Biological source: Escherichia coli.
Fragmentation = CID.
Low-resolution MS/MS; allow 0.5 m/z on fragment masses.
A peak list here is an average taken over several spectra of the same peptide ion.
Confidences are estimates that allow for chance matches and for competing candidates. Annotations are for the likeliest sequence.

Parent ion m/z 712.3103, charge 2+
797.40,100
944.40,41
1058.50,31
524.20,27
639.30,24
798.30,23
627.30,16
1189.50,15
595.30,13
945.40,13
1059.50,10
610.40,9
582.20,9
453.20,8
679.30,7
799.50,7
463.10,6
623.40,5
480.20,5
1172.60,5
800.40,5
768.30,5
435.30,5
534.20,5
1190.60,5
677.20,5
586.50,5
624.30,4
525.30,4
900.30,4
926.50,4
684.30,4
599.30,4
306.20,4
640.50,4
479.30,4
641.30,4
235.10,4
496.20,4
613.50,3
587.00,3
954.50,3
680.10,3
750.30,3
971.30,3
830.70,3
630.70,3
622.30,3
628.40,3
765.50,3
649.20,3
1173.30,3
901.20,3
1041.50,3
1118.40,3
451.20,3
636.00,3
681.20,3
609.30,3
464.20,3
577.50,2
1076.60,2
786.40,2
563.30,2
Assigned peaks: 235.10 (b2); 306.20 (y2); 435.30 (y3-H2O); 453.20 (y3); 463.10 (b4-NH3); 464.20 (b4-NH3 iso1); 480.20 (b4); 524.20 (y4); 525.30 (y4 iso1); 595.30 (y10 2+); 599.30 (a5); 609.30 (b5-H2O); 610.40 (b5-NH3); 627.30 (b5); 628.40 (b5 iso1); 639.30 (y5); 768.30 (b7-NH3); 797.40 (y7); 798.30 (y7 iso1); 900.30 (b8); 901.20 (b8 iso1); 926.50 (y8-H2O); 944.40 (y8); 945.40 (y8 iso1); 1041.50 (y9-NH3); 1058.50 (y9); 1059.50 (y9 iso1); 1118.40 (b10); 1189.50 (y10); 1190.60 (y10 iso1)
Assignment: YAMNFSADAFMR
Certainty: 0.99
Elemental formula: C63H90N16O18S2 | Calculated monoisotopic mass: 1422.6060 Da | Intensity explained: 75% | Backbone bonds with an ion: 8 of 11